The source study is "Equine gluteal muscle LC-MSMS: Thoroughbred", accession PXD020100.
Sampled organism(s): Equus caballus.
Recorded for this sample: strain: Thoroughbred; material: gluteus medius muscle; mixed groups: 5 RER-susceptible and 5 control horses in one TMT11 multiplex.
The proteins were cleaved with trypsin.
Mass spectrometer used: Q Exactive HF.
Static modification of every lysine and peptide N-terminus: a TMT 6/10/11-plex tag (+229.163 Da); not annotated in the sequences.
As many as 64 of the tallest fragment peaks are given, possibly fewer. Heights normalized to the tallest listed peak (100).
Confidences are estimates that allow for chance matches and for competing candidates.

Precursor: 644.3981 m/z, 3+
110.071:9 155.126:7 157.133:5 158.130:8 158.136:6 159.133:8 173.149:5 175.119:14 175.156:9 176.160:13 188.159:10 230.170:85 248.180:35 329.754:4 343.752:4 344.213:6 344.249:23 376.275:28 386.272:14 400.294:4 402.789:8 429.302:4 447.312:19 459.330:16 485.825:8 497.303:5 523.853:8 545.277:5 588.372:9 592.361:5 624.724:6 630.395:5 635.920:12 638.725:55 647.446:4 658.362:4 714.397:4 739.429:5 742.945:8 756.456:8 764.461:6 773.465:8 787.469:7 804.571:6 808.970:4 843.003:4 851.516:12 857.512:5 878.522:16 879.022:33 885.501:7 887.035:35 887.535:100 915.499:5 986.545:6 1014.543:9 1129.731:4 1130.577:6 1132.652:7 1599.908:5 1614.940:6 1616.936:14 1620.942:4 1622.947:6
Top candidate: RQLEEEIKAK (confidence 0.99)
Modified residues: only the fixed ones | Elemental formula: C77[13C]12H154N19[15N]3O24 | Calculated monoisotopic mass: 1930.1820 Da | Error: -4.9 ppm | Matched intensity: 39% | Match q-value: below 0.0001 | Stretches of unproven order: Q2-E4
Annotation: 230.170 whole tag, 376.275 y1, 386.272 b1, 402.789 y3++, 429.302 y2-H2O, 447.312 y2, 459.330 y4++, 497.303 b2-NH3, 523.853 y5++, 588.372 y6++, 638.725 parent-NH3+++, 739.429 b4-NH3, 742.945 b8++, 756.456 b4, 764.461 y9-H2O++, 773.465 y9++, 804.571 y3, 885.501 b5, 986.545 a6, 1014.543 b6